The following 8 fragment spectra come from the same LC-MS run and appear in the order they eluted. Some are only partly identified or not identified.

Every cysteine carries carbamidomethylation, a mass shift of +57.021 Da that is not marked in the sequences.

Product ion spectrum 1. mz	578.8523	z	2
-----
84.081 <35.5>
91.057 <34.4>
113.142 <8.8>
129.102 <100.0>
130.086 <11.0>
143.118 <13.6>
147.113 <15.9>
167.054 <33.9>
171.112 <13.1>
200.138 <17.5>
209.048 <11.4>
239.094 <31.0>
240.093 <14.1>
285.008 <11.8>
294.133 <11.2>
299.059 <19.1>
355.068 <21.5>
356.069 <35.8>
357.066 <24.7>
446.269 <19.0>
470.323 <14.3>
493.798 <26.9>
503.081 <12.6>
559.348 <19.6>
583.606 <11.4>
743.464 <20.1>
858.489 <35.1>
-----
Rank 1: VAKDAILGNKK (99%)
Fragment annotation:
84.08: imm(K-17)
129.10: y1-18
130.09: y1-17
143.12: a2
147.11: y1
171.11: b2
446.27: y4
493.80: y9^2
559.35: y5
743.46: y7
858.49: y8

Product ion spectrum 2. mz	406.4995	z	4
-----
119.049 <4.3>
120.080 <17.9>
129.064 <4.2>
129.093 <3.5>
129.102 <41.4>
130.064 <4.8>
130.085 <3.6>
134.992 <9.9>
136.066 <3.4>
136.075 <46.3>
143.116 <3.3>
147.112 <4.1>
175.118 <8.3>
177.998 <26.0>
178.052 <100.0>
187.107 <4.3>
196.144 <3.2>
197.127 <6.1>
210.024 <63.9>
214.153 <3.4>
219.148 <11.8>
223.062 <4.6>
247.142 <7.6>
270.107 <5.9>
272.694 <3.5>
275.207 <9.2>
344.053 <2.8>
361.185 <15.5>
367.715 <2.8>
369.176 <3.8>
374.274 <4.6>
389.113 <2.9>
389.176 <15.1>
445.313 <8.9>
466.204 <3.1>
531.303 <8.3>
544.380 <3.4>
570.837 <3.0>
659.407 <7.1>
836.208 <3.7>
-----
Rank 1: QILKPGDVIDVAVKK (90%)
Fragment annotation:
129.10: y1-18
130.09: y1-17
147.11: y1
214.15: a2
272.69: y5^2
275.21: y2
367.72: b7-18^2
374.27: y3
445.31: y4
531.30: b10-18^2
544.38: y5
570.84: y11^2
659.41: y6

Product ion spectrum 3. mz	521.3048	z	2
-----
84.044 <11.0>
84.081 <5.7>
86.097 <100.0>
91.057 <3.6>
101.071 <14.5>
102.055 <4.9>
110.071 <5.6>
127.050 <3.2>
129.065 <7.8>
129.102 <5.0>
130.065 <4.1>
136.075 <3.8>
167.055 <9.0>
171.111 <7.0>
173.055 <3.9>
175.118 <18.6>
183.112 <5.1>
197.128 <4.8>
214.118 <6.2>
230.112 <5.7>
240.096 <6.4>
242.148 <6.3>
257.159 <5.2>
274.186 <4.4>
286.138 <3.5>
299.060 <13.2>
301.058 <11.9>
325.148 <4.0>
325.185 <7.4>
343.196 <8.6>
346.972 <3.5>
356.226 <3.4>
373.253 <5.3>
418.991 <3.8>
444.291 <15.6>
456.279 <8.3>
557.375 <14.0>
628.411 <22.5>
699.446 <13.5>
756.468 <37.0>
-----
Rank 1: GDLGAALAVVR (99%)
Fragment annotation:
86.10: imm(L/I)
101.07: internal GA-28
129.07: internal GA
171.11: internal LG
173.06: b2
175.12: y1
242.15: internal LGA
257.16: y2-17
274.19: y2
286.14: b3
325.15: b4-18
356.23: y3-17
373.25: y3
444.29: y4
557.38: y5
628.41: y6
699.45: y7
756.47: y8

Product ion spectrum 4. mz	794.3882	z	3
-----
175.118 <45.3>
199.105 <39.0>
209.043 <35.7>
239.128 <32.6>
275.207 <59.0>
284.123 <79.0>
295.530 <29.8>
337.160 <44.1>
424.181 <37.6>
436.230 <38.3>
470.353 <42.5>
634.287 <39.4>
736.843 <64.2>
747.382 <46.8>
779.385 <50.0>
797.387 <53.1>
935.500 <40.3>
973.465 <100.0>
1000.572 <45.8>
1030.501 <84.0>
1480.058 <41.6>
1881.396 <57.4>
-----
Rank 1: AQHVITM[Oxidation]IPGEGTGPEICEAVR (90%)
Fragment annotation:
175.12: y1
284.12: internal PGE
337.16: b3
436.23: b4
634.29: y5
747.38: y6
779.39: b7-18
797.39: b7
973.47: y8
1030.50: y9

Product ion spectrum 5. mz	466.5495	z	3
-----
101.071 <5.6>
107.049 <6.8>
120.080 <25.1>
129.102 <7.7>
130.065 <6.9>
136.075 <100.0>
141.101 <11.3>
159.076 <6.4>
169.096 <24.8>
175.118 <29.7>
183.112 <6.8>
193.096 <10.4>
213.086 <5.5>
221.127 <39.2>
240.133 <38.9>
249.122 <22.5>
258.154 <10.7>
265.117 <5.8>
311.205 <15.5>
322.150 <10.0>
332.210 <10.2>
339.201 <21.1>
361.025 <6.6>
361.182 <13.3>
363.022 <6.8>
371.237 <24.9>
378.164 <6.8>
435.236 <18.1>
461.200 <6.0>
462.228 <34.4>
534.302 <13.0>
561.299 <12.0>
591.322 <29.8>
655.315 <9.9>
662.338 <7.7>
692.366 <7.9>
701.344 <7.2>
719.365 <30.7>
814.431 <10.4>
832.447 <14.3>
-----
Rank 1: TFETYTGYLM[Oxidation]R (99%)
Fragment annotation:
120.08: imm(F)
136.08: imm(Y)
175.12: y1
221.13: a2
249.12: b2
258.15: y2-64
322.15: y2
371.24: y3-64
378.16: b3
435.24: y3
461.20: b4-18
534.30: y4-64
591.32: y5-64
655.32: y5
692.37: y6-64
Probably co-isolated: AGVPAAVIGTVTGER (3+), giving y3 361.18, y4 462.23, y5 561.30, y6 662.34, y7 719.37, y8 832.45

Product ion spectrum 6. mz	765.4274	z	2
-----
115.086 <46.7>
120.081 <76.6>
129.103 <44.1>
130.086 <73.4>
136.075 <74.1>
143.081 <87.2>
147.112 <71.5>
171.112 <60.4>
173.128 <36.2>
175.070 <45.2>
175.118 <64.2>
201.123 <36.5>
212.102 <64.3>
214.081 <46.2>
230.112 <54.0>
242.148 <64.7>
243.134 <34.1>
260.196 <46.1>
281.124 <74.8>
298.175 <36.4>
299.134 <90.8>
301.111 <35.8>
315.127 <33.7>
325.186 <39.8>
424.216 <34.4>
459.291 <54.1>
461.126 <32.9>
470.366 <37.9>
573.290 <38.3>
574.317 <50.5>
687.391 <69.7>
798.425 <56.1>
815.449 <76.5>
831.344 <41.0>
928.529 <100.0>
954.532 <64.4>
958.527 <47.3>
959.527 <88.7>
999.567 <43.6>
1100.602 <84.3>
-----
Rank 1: AASSLTALQLDQALK (99%)
Fragment annotation:
115.09: a2
129.10: y1-18
130.09: y1-17
143.08: b2
147.11: y1
173.13: internal SL-28
175.07: internal SS
201.12: internal SL
212.10: b3-18
230.11: b3
242.15: internal LQ
260.20: y2
299.13: b4-18
315.13: internal DQA
459.29: y4
574.32: y5
687.39: y6
798.43: y7-17
815.45: y7
928.53: y8
999.57: y9

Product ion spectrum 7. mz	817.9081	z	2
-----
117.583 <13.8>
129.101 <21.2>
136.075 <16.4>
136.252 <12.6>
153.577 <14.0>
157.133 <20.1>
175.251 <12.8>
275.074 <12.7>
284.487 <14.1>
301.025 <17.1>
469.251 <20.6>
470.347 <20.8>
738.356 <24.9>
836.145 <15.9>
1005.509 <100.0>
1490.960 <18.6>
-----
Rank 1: AISEGTAPAVGPDFFR (60%); something unlisted (40%)
Fragment annotation:
157.13: a2
469.25: y3
738.36: y6
1005.51: y9

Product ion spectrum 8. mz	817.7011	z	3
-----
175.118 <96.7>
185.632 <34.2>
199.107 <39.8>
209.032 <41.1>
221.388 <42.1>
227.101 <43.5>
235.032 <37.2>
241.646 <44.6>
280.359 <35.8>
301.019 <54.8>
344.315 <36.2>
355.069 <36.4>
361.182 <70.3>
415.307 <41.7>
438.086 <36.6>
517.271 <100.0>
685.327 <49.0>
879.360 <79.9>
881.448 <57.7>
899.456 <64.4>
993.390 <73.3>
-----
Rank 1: DVIYHGITPEFWNSCDGVADR (90%)
Fragment annotation:
175.12: y1
199.11: internal TP
227.10: internal PE
361.18: y3
517.27: y5
685.33: b6
879.36: y8
881.45: b8-18
899.46: b8
993.39: y9

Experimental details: Sample: Nitrospira moscoviensis. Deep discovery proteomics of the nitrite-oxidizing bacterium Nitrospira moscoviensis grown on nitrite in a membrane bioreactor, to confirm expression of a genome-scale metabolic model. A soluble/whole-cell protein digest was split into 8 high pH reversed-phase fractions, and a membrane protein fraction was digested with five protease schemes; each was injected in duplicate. The peptides result from digestion with trypsin. The instrument used was Q Exactive.